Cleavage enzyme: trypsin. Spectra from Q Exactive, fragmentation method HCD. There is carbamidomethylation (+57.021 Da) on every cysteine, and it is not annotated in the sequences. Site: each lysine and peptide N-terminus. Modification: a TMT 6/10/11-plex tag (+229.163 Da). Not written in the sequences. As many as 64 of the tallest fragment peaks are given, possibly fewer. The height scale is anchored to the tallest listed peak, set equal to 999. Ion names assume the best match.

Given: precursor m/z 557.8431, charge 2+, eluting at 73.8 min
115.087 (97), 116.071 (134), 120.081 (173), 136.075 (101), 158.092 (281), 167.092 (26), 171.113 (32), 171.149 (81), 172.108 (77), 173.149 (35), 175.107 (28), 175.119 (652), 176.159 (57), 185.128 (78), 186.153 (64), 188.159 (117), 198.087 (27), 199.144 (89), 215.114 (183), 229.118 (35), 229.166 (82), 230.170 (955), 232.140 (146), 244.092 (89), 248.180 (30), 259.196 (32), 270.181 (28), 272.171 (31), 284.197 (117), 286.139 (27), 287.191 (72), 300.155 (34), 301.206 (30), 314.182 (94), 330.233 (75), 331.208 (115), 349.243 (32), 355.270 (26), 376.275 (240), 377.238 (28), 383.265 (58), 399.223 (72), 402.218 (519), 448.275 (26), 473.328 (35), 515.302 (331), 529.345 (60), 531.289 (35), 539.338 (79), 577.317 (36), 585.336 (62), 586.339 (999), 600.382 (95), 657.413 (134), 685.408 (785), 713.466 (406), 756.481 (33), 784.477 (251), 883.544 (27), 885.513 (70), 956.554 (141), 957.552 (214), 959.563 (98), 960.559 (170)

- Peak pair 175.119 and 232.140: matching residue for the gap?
  They sit 57.021 apart, and that matches glycine (G) (residue mass 57.021).

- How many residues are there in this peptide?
  Its length is 9 residues.

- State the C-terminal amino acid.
  It is arginine (R).

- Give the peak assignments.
  y1 +R 175.12 | y2 +G 232.14 | y3 +V 331.21 | y5 +VV 529.35 | y6 +A 600.38 | y7 +L 713.47 | b1 +G 287.19 | b2 +D 402.22 | b3 +L 515.30 | b4 +A 586.34 | b5 +V 685.41 | b6 +V 784.48 | b7 +V 883.54 | y1-NH3 158.09 | y2-NH3 215.11 | y3-NH3 314.18 | a1 259.20 | a5 657.41 | a6 756.48 | internal-AV 171.11 | internal-VV-CO 171.15 | internal-LA 185.13 | internal-VV 199.14 | internal-DL 229.12 | internal-AVV 270.18 | internal-LAV 284.20 | internal-DLA 300.16 | internal-LAVV 383.27 | internal-DLAV 399.22 | intact tag 230.17

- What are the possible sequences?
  {"GDLAVVVGR": 0.99}

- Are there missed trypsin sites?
  None were missed.

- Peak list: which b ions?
  b1, b2, b3, b4, b5, b6 and b7.